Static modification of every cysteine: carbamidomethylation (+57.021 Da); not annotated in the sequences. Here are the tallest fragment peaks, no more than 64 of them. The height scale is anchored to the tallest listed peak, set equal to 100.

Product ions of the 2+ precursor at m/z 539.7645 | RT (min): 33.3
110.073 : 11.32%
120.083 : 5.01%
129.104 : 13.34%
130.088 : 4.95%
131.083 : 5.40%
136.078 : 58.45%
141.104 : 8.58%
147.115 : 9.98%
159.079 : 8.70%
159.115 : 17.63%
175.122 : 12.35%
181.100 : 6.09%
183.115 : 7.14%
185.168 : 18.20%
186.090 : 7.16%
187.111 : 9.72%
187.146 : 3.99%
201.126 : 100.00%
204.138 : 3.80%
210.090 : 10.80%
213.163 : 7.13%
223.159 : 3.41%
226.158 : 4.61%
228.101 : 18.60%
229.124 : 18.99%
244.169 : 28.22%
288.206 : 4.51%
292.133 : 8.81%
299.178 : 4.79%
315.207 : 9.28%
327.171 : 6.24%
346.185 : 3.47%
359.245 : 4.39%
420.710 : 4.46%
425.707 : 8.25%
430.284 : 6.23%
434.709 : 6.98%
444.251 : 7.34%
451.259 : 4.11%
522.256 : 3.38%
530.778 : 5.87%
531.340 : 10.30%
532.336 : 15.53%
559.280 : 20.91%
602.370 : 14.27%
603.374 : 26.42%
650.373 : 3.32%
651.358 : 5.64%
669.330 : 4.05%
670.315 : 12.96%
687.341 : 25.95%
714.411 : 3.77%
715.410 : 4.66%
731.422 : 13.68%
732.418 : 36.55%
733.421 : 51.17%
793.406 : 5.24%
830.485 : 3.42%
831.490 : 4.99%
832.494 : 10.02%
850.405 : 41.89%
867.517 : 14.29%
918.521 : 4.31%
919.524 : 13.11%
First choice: DLYQDEAPK 99%
Modifications: none | Formula: C47H71N11O18 | Explained intensity: 44% | Cleavages seen: 7 of 8 | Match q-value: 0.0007 | Protein's organism: Brochothrix thermosphacta | Neutral mass: 1077.514 Da | Order taken from the database: D1-L2
Fragment ions:
129.104 y1-H2O
130.088 y1-NH3
136.078 imm. Y
147.115 y1
201.126 a2
226.158 y2-H2O
229.124 b2
244.169 y2
315.207 y3
425.707 y7++
444.251 y4
559.280 y5
669.330 y6-H2O
670.315 y6-NH3
687.341 y6
850.405 y7
Further peaks fit a co-eluting peptide: ASSVEATAAIR (2+), giving b2 159.079, y1 175.122, y2 288.206, y3 359.245, y4 430.284, y6 602.370, y8 830.485

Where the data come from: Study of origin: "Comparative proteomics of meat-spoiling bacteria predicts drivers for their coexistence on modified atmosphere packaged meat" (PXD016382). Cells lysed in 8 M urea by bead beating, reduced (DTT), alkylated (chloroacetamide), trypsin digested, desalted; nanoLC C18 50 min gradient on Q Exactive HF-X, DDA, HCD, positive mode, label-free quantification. The sample: material: bacterial cells; medium: meat simulation medium; time: exponential growth phase. The digest was prepared with trypsin. Spectra from Q Exactive HF-X, fragmentation method HCD.